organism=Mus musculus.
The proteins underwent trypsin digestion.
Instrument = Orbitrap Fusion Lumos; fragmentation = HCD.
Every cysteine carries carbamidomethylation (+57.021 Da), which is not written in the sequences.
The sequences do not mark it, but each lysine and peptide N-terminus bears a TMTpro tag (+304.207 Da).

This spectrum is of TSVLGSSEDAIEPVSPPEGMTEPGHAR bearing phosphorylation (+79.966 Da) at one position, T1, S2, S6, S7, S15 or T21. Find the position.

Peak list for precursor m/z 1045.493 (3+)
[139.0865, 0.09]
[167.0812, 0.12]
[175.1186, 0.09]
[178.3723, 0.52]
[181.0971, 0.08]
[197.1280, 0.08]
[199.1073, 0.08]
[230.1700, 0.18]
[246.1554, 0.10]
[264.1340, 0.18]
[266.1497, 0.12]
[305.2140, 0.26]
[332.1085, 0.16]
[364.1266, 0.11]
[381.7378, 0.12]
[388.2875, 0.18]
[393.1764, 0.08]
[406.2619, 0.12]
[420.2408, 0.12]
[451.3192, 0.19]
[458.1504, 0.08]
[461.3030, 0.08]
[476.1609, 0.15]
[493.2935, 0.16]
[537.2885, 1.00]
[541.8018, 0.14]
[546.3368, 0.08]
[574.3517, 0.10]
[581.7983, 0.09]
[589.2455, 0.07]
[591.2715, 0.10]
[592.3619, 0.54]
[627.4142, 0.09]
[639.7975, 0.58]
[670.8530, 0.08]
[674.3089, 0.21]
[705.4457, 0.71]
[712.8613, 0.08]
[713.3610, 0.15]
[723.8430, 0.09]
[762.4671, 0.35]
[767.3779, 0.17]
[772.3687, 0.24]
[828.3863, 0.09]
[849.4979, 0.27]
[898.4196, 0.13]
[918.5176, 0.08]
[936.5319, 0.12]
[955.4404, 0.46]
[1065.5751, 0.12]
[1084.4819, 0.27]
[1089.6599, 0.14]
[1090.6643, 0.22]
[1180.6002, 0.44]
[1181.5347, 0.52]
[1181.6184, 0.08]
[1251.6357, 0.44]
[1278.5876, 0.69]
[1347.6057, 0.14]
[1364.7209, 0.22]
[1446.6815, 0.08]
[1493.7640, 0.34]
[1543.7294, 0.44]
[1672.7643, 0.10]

Assigned site S15: TSVLGSSEDAIEPVS[Phospho]PPEGMTEPGHAR. There is a fit between y(12) 2+ at 639.7975, y(11) at 1181.5347 and y(12) at 1278.5876 and S15, and none between y(12) 2+ at 639.7975, y(11) at 1181.5347 and y(12) at 1278.5876 and T21. Ion(s) b(9) at 1180.6002, b(10) at 1251.6357 and b(12) at 1493.7640: match for S15, no match for S7. b(9) at 1180.6002, b(10) at 1251.6357 and b(12) at 1493.7640 will fit S15 but will not fit S6.

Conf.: firm
Ions assigned:
537.2885: y(5)
705.4457: b(4)
1278.5876: y(12)
639.7975: y(12) 2+
592.3619: b(3)
1181.5347: y(11)
955.4404: y(9)
1251.6357: b(10)
1180.6002: b(9)
1543.7294: y(15)-H3PO4
762.4671: b(5)
1493.7640: b(12)
849.4979: b(6)
1084.4819: y(10)
305.2140: intact tag
772.3687: y(15)-H3PO4 2+
1364.7209: b(11)
674.3089: y(13)-H3PO4 2+
767.3779: y(7)
493.2935: b(2)
332.1085: internal SED
1347.6057: y(13)-H3PO4
898.4196: y(8)
406.2619: b(1)
936.5319: b(7)
1065.5751: b(8)
364.1266: internal PVS[Phospho]
1672.7643: y(16)-H3PO4
574.3517: b(3)-H2O
591.2715: y(11) 2+
246.1554: y(2)
175.1186: y(1)
723.8430: y(14)-H3PO4 2+
197.1280: internal PV
1446.6815: y(14)-H3PO4
918.5176: b(7)-H2O